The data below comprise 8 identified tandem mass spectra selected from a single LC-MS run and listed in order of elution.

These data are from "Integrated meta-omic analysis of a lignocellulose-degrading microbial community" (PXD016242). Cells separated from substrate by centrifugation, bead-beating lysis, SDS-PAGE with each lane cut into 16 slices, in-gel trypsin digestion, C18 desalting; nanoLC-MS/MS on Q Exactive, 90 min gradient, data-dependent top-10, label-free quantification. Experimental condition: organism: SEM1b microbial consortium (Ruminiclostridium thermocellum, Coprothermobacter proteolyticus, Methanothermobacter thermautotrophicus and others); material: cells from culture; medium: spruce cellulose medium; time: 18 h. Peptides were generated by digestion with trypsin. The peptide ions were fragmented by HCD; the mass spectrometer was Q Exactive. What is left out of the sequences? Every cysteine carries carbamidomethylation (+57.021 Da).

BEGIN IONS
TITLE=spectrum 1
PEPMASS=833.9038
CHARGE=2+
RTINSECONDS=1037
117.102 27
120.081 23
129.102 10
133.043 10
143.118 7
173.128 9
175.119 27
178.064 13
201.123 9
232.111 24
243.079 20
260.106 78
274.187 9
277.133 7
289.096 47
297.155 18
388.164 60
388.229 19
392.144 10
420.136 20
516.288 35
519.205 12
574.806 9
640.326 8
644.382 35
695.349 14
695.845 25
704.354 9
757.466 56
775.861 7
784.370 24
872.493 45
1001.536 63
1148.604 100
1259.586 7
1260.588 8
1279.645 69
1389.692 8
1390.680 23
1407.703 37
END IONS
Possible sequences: {"VCQMFEDLKQNVR": 0.99}
PTMs: only the fixed ones
Explained intensity: 87%
Protein match: Citrate synthase (Cthe_3027, A3DJU4)
Neutral mass: 1665.793 Da
Order taken from the database: none
Peak labels: 120.081 = imm. F; 133.043 = imm. C(cam); 175.119 = y1; 232.111 = a2; 260.106 = b2; 274.187 = y2; 289.096 = internal CQ; 388.164 = b3; 388.229 = y3; 392.144 = internal FED; 420.136 = internal CQM; 516.288 = y4; 519.205 = b4; 574.806 = y9++; 640.326 = y10++; 644.382 = y5; 695.349 = y11-H2O++; 695.845 = y11-NH3++; 704.354 = y11++; 757.466 = y6; 775.861 = y12-NH3++; 784.370 = y12++; 872.493 = y7; 1001.536 = y8; 1148.604 = y9; 1279.645 = y10; 1389.692 = y11-H2O; 1390.680 = y11-NH3; 1407.703 = y11

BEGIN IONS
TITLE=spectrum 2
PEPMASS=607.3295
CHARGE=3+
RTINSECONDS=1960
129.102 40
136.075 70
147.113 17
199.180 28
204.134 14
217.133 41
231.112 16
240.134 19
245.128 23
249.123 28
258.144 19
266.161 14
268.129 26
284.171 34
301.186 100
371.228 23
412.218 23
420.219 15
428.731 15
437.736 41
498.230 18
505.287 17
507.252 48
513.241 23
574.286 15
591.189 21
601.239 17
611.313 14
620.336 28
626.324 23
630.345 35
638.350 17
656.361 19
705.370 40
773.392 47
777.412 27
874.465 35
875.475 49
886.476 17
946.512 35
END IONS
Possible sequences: {"KGPGFFALGAPFTVEPGK": 0.90}
PTMs: none
Explained intensity: 42%
Protein match: Glycosyltransferase 36 (Cthe_2989, A3DJQ6)
Neutral mass: 1818.967 Da
Order taken from the database: K1-A7, L8-G9, T13-E15
Peak labels: 129.102 = y1-H2O; 147.113 = y1; 204.134 = y2; 301.186 = y3; 412.218 = y4-H2O; 428.731 = y8-H2O++; 437.736 = y8++; 574.286 = internal PFTVE; 630.345 = y6; 705.370 = b7; 777.412 = y7; 874.465 = y8; 875.475 = b9; 946.512 = b10

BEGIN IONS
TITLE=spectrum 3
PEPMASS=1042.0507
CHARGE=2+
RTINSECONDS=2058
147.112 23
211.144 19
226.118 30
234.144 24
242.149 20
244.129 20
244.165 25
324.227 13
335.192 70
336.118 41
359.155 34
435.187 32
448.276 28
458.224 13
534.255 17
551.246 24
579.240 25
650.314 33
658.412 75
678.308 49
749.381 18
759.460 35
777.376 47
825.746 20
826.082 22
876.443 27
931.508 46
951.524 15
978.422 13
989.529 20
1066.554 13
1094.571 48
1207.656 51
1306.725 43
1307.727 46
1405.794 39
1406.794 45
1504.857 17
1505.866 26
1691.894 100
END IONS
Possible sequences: {"DKDGYVVVLYGDTPLITSK": 0.99}
PTMs: none
Explained intensity: 80%
Protein match: Bifunctional protein GlmU (glmU, A3DIP9)
Neutral mass: 2082.087 Da
Order taken from the database: D1-K2, G4-Y5, G11-D12, P14-L15
Peak labels: 147.112 = y1; 211.144 = internal PL; 226.118 = b2-H2O; 234.144 = y2; 244.129 = b2; 324.227 = internal PLI; 335.192 = y3; 336.118 = internal DGY; 359.155 = b3; 435.187 = internal DGYV; 448.276 = y4; 551.246 = a5; 579.240 = b5; 650.314 = a6; 658.412 = y6; 678.308 = b6; 749.381 = a7; 759.460 = y7; 777.376 = b7; 876.443 = b8; 931.508 = y9; 989.529 = b9; 1094.571 = y10; 1207.656 = y11; 1306.725 = y12; 1307.727 = y12 iso1; 1405.794 = y13; 1406.794 = y13 iso1; 1504.857 = y14; 1505.866 = y14 iso1

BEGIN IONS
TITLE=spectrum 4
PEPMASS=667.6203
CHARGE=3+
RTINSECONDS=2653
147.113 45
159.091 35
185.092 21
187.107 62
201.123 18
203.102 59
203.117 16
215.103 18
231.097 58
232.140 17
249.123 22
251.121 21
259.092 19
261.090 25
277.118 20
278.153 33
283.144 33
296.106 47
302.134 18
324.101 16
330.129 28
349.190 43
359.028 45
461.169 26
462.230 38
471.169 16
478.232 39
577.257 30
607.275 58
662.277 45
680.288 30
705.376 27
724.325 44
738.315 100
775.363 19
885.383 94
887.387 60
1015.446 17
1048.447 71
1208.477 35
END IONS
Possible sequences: {"TEATGYGLCYFMEEAMK": 0.99}
PTMs: only the fixed ones
Explained intensity: 63%
Protein match: Glutamate dehydrogenase (Cthe_0374, A3DCD3)
Neutral mass: 1999.839 Da
Order taken from the database: T1-E2, T4-G7
Peak labels: 147.113 = y1; 203.102 = a2; 231.097 = b2; 259.092 = internal EE; 261.090 = internal ME; 278.153 = y2; 296.106 = internal CY-CO; 302.134 = b3; 324.101 = internal CY; 330.129 = internal EEA; 349.190 = y3; 461.169 = internal MEEA; 471.169 = internal CYF; 478.232 = y4; 607.275 = y5; 662.277 = b7-H2O; 680.288 = b7; 738.315 = y6; 775.363 = b8-H2O; 885.383 = y7; 1048.447 = y8; 1208.477 = y9

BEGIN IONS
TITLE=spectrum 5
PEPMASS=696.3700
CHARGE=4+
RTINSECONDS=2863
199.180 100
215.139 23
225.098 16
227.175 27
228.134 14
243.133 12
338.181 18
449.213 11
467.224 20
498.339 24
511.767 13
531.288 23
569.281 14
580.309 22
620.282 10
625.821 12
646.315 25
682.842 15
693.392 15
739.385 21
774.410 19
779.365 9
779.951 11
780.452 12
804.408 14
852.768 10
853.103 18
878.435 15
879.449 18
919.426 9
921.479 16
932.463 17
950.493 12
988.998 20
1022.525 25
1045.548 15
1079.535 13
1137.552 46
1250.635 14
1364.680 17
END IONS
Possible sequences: {"LIEISHIIDAAELNIDTFKDQVER": 0.99}
PTMs: none
Explained intensity: 77%
Protein match: sulfate adenylyltransferase (Cthe_2537, A3DIG0)
Neutral mass: 2781.451 Da
Order taken from the database: E3-H6, D9-E12, Q21-R24
Peak labels: 199.180 = a2; 215.139 = internal IE-CO; 225.098 = internal SH; 227.175 = b2; 228.134 = internal LN; 243.133 = internal IE; 338.181 = internal ISH; 467.224 = internal EISH; 511.767 = y8++; 531.288 = y4; 569.281 = y9++; 625.821 = y10++; 646.315 = y5; 682.842 = y11++; 693.392 = b6; 739.385 = y12++; 774.410 = y6; 852.768 = y22+++; 853.103 = y22+++ iso1; 921.479 = y7; 932.463 = y16++; 988.998 = y17++; 1022.525 = y8; 1045.548 = y18++; 1137.552 = y9; 1250.635 = y10; 1364.680 = y11

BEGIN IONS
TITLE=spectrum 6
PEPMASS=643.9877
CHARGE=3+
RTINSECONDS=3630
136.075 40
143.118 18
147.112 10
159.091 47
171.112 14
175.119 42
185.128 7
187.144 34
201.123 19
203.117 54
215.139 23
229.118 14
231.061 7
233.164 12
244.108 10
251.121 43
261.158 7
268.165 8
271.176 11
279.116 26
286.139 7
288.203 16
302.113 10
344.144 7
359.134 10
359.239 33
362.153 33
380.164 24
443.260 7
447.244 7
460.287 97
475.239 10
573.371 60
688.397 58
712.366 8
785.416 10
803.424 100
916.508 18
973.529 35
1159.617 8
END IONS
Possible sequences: {"FMTIYDWGLDDLTALR": 0.99}
PTMs: none
Explained intensity: 89%
Protein match: TldD/PmbA family protein, putative (COPRO5265_0060, B5Y6N5)
Neutral mass: 1928.941 Da
Order taken from the database: F1-M2, I4-D6
Peak labels: 136.075 = imm. Y; 143.118 = internal GL-CO; 159.091 = imm. W; 171.112 = internal GL; 175.119 = y1; 185.128 = internal AL; 187.144 = internal TI-CO; 201.123 = internal LD-CO; 215.139 = internal TI; 229.118 = internal LD; 231.061 = internal DD; 244.108 = internal WG; 251.121 = a2; 271.176 = y2-NH3; 279.116 = b2; 286.139 = internal GLD; 288.203 = y2; 302.113 = internal DW; 344.144 = internal LDD; 359.134 = internal DWG; 359.239 = y3; 362.153 = b3-H2O; 380.164 = b3; 443.260 = y4-NH3; 460.287 = y4; 475.239 = b4-H2O; 573.371 = y5; 688.397 = y6; 785.416 = y7-H2O; 803.424 = y7; 916.508 = y8; 973.529 = y9; 1159.617 = y10

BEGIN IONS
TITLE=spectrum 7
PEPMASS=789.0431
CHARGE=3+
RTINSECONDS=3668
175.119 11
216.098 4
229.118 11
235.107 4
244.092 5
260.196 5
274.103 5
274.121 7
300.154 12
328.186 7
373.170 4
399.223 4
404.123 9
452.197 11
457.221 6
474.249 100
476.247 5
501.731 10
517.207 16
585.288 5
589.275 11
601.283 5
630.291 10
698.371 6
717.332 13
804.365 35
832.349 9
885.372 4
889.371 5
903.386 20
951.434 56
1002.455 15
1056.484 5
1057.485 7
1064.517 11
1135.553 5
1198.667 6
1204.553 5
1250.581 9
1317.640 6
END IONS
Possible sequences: {"ICDQISDAVLDAIFSQDPMAR": 0.99}
PTMs: only the fixed ones
Explained intensity: 82%
Protein match: S-adenosylmethionine synthase (metK, A3DHM4)
Neutral mass: 2364.107 Da
Order taken from the database: I1-C2, D3-Q4, S6-D7, S15-Q16, P18-A20
Peak labels: 175.119 = y1; 216.098 = internal SQ; 229.118 = internal LD; 235.107 = internal FS; 244.092 = internal DQ; 274.103 = internal SDA; 274.121 = b2; 300.154 = internal LDA; 328.186 = internal VLD; 373.170 = internal SDAV; 399.223 = internal DAVL; 404.123 = internal CDQ; 457.221 = y4-NH3; 474.249 = y4; 476.247 = internal IFSQ; 517.207 = b4; 589.275 = y5; 630.291 = b5; 804.365 = y7; 832.349 = b7; 885.372 = b8-H2O; 903.386 = b8; 951.434 = y8; 1002.455 = b9; 1064.517 = y9; 1135.553 = y10; 1250.581 = y11

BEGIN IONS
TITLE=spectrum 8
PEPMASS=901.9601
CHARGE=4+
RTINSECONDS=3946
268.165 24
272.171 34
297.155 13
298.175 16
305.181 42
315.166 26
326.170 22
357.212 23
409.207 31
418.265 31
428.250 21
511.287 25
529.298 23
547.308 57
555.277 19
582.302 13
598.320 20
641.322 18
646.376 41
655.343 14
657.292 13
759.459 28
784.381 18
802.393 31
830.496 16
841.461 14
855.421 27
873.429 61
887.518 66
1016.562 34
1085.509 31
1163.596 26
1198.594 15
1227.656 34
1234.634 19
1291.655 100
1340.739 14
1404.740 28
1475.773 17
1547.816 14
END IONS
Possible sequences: {"ITAAATSGEAPDITQVGSTWTAAIGAM(ox)EGALVELTGK": 0.99}
PTMs: oxidation on M27
Explained intensity: 86%
Protein match: Extracellular solute-binding protein family 1 (Cthe_1020, A3DE73)
Neutral mass: 3603.811 Da
Order taken from the database: I1-A4, S7-E9, P11-D12, T14-A22, T35-K37
Peak labels: 268.165 = b3-H2O; 305.181 = y3; 315.166 = internal TAAA; 326.170 = internal PDI; 357.212 = b4; 418.265 = y4; 428.250 = b5; 511.287 = b6-H2O; 529.298 = b6; 547.308 = y5; 555.277 = internal PDITQ; 582.302 = y11++; 598.320 = b7-H2O; 646.376 = y6; 655.343 = b8-H2O; 759.459 = y7; 784.381 = b9-H2O; 802.393 = b9; 830.496 = y8; 855.421 = b10-H2O; 873.429 = b10; 887.518 = y9; 1016.562 = y10; 1085.509 = b12; 1163.596 = y11; 1198.594 = b13; 1227.656 = y13-CH4SO; 1234.634 = y12; 1291.655 = y13; 1340.739 = y14-CH4SO; 1404.740 = y14; 1475.773 = y15